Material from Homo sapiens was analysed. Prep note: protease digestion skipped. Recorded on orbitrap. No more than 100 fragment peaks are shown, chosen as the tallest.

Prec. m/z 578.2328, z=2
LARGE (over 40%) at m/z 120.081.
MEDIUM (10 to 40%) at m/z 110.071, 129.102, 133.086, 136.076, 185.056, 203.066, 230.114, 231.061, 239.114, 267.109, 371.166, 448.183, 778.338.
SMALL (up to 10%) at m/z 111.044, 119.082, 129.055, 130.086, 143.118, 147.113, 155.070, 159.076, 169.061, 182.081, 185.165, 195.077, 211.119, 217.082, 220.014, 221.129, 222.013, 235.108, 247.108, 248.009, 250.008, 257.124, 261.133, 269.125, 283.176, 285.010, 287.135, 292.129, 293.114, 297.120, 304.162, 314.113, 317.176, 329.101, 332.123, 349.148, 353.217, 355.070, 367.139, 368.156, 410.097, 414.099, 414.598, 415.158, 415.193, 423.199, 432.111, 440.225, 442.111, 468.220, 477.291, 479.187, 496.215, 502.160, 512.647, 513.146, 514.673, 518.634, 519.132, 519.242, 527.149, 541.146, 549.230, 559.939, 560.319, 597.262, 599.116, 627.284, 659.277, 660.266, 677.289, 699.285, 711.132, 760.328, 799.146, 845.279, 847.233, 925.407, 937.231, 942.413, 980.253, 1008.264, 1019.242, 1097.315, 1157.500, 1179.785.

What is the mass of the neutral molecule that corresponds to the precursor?
In daltons, 1154.451, from (m/z − 1.00728) × 2.

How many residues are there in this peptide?
Peptide length = 9 residues.

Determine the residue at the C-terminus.
Tyrosine, written Y.

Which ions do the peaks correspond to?
ion	m/z
y1	182.081
y3	448.183
y4	549.230
y5	677.289
y6	778.338
y7	925.407
b2	231.061
y2-H2O	293.114
y5-H2O	659.277
y5-NH3	660.266
y6-H2O	760.328
b8-NH3^2	479.187
a2	203.066
internal THE	368.156
internal TQTH	468.220
internal QTHE	496.215
imm(H)	110.071
imm(F)	120.081
imm(Y)	136.076

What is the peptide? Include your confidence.
DDFTQTHEY
Probability: 0.99

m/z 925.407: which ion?
Peak m/z 925.407 -> y7: the last 7 residues (FTQTHEY), charge 1+.

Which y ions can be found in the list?
y1, y3, y4, y5, y6 and y7.